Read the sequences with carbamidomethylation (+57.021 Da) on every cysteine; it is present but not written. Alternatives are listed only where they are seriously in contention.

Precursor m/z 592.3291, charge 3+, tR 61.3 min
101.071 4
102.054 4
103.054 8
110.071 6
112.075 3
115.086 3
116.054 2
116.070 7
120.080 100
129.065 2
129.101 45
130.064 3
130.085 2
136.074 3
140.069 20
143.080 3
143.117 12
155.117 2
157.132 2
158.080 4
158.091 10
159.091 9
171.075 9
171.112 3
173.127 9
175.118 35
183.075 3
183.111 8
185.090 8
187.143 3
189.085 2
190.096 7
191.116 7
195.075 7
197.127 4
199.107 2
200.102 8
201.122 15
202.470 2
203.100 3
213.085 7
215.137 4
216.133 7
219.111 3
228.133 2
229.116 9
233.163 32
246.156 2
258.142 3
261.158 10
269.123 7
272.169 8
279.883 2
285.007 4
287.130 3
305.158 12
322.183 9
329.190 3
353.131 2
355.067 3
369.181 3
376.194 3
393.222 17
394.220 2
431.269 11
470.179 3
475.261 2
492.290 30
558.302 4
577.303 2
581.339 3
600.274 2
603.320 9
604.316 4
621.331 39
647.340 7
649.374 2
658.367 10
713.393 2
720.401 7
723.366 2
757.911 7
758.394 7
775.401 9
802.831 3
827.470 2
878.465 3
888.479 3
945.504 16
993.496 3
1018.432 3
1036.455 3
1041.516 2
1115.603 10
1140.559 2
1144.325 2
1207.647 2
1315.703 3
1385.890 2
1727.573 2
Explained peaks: imm. Q (101.071), imm. F (120.080), y1-NH3 (158.091), y1 (175.118), internal GLG (228.133), a2 (233.163), internal SLG (258.142), b2 (261.158), internal AQS-H2O (269.123), internal AQS (287.130), y3 (431.269), y10++ (558.302), y5 (647.340), y12++ (658.367), y13-H2O++ (713.393), y14++ (757.911), y6 (775.401), y7 (888.479), y8 (945.504), y10 (1115.603)
Rank 1: FLAQSLGLGLQTDKQR
P(correct): 99%
Formula: C78H131N23O24 | Calculated monoisotopic mass: 1773.9737 Da | Error: -4.6 ppm | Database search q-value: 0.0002 | Species: Streptomyces coelicolor | Precursor neutral mass: 1773.965 Da | Order not shown by the fragments: F1-L2, A3-Q4, S5-L6, G7-L8, T12-D13, K14-Q15
Probably mixed in: ETSTSKFDGTVEVAFR, charge 3, m/z 591.96; its peaks: y2 (322.183), y3 (393.222), y4 (492.290), y5 (621.331), y6 (720.401), y8 (878.465), y9 (993.496), y10 (1140.559)

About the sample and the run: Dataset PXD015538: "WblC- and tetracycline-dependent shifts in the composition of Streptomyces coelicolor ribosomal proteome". Organism(s): Streptomyces coelicolor A3(2). The study tests whether the antibiotic-responsive transcription factor WblC (WhiB7) changes the protein composition of ribosomes during tetracycline stress in Streptomyces coelicolor. 70S ribosome fractions from untreated wild type, tetracycline-treated wild type and tetracycline-treated ΔwblC cells were compared by label-free quantitative proteomics. Sample conditions: strain: A3(2); material: 70S ribosome fraction; genotype: wild type; treatment: untreated. Proteolysis was carried out with trypsin. The spectra come from Q Exactive, and fragmentation was by HCD.